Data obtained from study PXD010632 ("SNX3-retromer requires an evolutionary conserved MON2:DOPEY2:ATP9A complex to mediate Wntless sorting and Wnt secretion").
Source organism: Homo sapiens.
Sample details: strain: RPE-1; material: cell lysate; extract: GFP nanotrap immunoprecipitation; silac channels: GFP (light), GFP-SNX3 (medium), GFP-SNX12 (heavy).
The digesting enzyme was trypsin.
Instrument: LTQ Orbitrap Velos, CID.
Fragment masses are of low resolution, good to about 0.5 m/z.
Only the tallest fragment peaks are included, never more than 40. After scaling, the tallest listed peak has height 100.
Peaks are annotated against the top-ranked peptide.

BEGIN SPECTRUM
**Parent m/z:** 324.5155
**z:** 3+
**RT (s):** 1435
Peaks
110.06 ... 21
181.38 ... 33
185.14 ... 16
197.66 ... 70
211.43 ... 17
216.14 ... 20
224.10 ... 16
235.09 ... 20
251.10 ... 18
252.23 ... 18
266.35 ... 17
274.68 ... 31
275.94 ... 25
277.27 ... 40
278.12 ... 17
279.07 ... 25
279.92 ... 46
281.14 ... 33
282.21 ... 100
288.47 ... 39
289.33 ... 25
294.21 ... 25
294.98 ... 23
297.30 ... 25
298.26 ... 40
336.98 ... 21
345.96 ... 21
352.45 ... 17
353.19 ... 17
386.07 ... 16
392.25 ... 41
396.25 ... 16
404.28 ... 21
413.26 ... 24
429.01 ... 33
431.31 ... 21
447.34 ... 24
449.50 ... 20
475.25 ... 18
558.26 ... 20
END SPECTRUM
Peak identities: y2 282.21; b6++ 297.30; b7++ 345.96; H immonium 110.06; y1 185.14
Possible identities:
- HGEAVVPPR(+10.01) - 0.40
- IAPEERQK selected as M+1 - 0.05
- none of these - 0.55
Different peptides fit this precursor.